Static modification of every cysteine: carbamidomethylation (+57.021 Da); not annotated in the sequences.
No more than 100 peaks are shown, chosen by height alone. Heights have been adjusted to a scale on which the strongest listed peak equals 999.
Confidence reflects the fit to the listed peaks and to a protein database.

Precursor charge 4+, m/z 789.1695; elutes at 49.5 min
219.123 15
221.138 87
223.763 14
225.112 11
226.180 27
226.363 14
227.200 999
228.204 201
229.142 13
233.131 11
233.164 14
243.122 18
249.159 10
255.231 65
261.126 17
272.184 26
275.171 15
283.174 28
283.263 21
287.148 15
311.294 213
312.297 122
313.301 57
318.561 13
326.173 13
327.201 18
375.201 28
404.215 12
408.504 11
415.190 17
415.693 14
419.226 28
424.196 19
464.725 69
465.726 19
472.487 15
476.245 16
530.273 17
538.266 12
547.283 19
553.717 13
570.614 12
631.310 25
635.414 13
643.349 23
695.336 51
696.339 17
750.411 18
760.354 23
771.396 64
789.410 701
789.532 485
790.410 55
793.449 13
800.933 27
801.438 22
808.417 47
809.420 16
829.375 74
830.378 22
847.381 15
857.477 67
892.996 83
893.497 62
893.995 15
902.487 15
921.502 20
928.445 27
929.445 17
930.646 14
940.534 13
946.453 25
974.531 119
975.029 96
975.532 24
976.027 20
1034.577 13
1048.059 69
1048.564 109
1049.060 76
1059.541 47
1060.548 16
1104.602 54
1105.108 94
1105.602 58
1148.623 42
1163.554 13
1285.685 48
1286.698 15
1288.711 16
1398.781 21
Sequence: M[Oxidation]LSSPVESVLFYAITTLHNLLLYQEGAK (high, 99%)
Modified residues: oxidation on M1; Molecular formula: C145H229N33O43S; Precursor mass error: +0.7 ppm; Explained intensity: 31%; Bond coverage: 20 of 27; From protein: Junction plakoglobin (JUP, P14923); Position in protein: 234-261; Protein's organism: Homo sapiens; Precursor neutral mass: 3152.649 Da; Stretches of unproven order: M1-L2, S3-V6, Y23-Q24, G26-K28
Ion assignments:
mz,ion
275.171,y3
404.215,y4
695.336,y6
808.417,y7
921.502,y8
1034.577,y9
1148.623,y10
1285.685,y11
643.349,y11^2
1398.781,y12
750.411,y13^2
800.933,y14^2
857.477,y15^2
892.996,y16^2
974.531,y17^2
1048.059,y18^2
1104.602,y19^2
261.126,b2
631.310,b6
760.354,b7
847.381,b8
946.453,b9
1059.541,b10
829.375,b8-H2O
928.445,b9-H2O
233.131,a2
326.173,PVE internal
696.339,y6 isotope
801.438,y14^2 isotope
809.420,y7 isotope
830.378,b8-H2O isotope
893.497,y16^2 isotope
893.995,y16^2 2nd isotope
929.445,b9-H2O isotope
975.029,y17^2 isotope
975.532,y17^2 2nd isotope
976.027,y17^2 3rd isotope
1048.564,y18^2 isotope
1049.060,y18^2 2nd isotope
1060.548,b10 isotope
1105.108,y19^2 isotope
1105.602,y19^2 2nd isotope
1286.698,y11 isotope

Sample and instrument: Sample: Homo sapiens. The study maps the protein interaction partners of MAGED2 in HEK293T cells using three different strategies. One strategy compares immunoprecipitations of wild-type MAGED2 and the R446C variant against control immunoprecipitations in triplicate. Sample details: strain: HEK293T; material: cells. The proteins underwent trypsin digestion. The technique used to fragment the peptides was HCD.